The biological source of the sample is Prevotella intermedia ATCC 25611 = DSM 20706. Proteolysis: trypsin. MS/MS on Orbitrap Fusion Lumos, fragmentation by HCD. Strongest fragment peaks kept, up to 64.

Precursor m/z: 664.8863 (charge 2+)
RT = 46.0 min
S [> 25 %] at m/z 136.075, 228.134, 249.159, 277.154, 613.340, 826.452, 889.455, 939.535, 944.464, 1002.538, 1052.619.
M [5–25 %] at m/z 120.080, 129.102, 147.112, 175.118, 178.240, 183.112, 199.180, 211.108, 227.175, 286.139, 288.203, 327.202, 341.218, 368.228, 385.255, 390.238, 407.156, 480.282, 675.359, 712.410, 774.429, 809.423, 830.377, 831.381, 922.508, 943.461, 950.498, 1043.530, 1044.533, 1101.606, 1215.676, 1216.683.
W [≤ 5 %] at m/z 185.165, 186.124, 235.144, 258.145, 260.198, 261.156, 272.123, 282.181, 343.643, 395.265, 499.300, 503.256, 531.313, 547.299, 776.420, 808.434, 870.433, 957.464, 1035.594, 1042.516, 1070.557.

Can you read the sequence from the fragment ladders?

Precursor record: m/z 664.8863 | charge 2+ | neutral mass 1327.758 Da.

y series, C-terminal end first, starting from the mass of water plus a proton (19.018):
y1 175.118: +156.100 = R
y2 288.203: +113.085 = L/I
y3 385.255: +97.052 = P
y4 499.300: +114.045 = N
y5 613.340: +114.040 = N
y6 712.410: +99.070 = V
y7 826.452: +114.042 = N
y8 939.535: +113.083 = L/I
y9 1052.619: +113.084 = L/I
y10 1215.676: +163.057 = Y
Mass difference, last y ion to MH+: 113.09 = L/I

The b series is read from the N-terminus and starts from a proton (1.007):
b2 277.154: +276.147 = a gap (could be L/I + Y, in either order)
b3 390.238: +113.084 = L/I

This spectrum was matched to IYLLNVNNPLR, which has a computed mass of 1327.761 Da. Note that the steps do not separate L from I.

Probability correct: 99%
Identified fragments: 175.118: y1, 288.203: y2, 385.255: y3, 499.300: y4, 613.340: y5, 712.410: y6, 826.452: y7, 939.535: y8, 1052.619: y9, 1215.676: y10, 277.154: b2, 390.238: b3, 368.228: y3-NH3, 809.423: y7-NH3, 922.508: y8-NH3, 1035.594: y9-NH3, 249.159: a2, 199.180: int LL-CO, 227.175: int LL, 228.134: int LN, 327.202: int LNV, 341.218: int LLN, 136.075: imm Y, 1216.683: y10 iso1